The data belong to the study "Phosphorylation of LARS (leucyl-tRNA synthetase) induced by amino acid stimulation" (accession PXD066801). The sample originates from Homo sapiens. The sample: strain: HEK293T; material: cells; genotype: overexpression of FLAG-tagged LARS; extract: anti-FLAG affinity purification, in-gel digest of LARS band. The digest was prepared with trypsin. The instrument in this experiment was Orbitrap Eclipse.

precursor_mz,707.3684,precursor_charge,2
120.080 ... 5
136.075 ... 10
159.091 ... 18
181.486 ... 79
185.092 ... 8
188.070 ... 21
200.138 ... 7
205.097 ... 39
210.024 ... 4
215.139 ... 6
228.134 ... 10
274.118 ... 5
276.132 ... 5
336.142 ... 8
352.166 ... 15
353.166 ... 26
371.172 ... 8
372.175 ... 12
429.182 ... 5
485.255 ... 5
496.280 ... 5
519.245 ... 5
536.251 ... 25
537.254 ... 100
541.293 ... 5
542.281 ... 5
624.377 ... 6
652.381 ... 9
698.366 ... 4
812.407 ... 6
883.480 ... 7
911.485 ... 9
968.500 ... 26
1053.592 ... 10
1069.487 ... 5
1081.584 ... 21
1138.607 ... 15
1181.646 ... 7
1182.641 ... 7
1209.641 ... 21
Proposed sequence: REPLGVC(+57.02)VGIGAW [0.99]
Modified residues: carbamidomethylation on C7; Elemental formula: C63H100N18O17S; Calculated mass: 1412.7235 Da; Mass error: -0.9 ppm; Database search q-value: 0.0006; Measured neutral mass: 1412.722 Da; Cleavage: one end was not made by the enzyme; Residues whose order the peaks leave open: R1-L4, G5-V6
Peaks accounted for:
120.080 ... 5 [n/a]
136.075 ... 10 [n/a]
159.091 ... 18 [imm. W]
181.486 ... 79 [n/a]
185.092 ... 8 [n/a]
188.070 ... 21 [n/a]
200.138 ... 7 [n/a]
205.097 ... 39 [y1]
210.024 ... 4 [n/a]
215.139 ... 6 [n/a]
228.134 ... 10 [int(GIG)]
274.118 ... 5 [n/a]
276.132 ... 5 [y2]
336.142 ... 8 [n/a]
352.166 ... 15 [n/a]
353.166 ... 26 [n/a]
371.172 ... 8 [n/a]
372.175 ... 12 [n/a]
429.182 ... 5 [n/a]
485.255 ... 5 [n/a]
496.280 ... 5 [b4]
519.245 ... 5 [n/a]
536.251 ... 25 [n/a]
537.254 ... 100 [n/a]
541.293 ... 5 [b10++]
542.281 ... 5 [n/a]
624.377 ... 6 [n/a]
652.381 ... 9 [b6]
698.366 ... 4 [p-H2O++]
812.407 ... 6 [b7]
883.480 ... 7 [a8]
911.485 ... 9 [b8]
968.500 ... 26 [b9]
1053.592 ... 10 [a10]
1069.487 ... 5 [n/a]
1081.584 ... 21 [b10]
1138.607 ... 15 [b11]
1181.646 ... 7 [a12]
1182.641 ... 7 [a12 M+1]
1209.641 ... 21 [b12]